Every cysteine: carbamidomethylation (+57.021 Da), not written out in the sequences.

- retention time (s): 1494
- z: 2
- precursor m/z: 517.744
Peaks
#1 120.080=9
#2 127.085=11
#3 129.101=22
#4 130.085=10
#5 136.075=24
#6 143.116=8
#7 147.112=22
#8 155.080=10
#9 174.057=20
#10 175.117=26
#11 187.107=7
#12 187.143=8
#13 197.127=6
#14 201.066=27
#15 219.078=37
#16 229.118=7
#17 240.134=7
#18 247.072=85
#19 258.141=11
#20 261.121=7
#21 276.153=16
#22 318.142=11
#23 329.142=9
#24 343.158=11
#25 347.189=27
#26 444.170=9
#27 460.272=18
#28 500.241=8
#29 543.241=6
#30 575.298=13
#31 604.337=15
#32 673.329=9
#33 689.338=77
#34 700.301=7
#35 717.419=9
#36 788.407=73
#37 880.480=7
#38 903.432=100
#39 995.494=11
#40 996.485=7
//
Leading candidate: MDVNDLAEK
Probability: 99%
PTMs: none | Molecular formula: C42H71N11O17S | Monoisotopic mass: 1033.4750 Da | Share of listed intensity explained: 69% | Backbone bonds with an ion: 8 of 8 | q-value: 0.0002 | Neutral mass: 1033.473 Da | Order taken from the database: none
What each peak is:
mz,ion
129.101,y(1)-H2O
130.085,y(1)-NH3
147.112,y(1)
219.078,a(2)
229.118,int(DL)
247.072,b(2)
258.141,y(2)-H2O
276.153,y(2)
318.142,a(3)
329.142,int(DVN)
343.158,int(NDL)
347.189,y(3)
444.170,int(DVND)
460.272,y(4)
575.298,y(5)
689.338,y(6)
788.407,y(7)
903.432,y(8)

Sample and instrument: Peptides were generated by digestion with trypsin. Peptides were fragmented with HCD and the spectra were recorded on Orbitrap Exploris 480.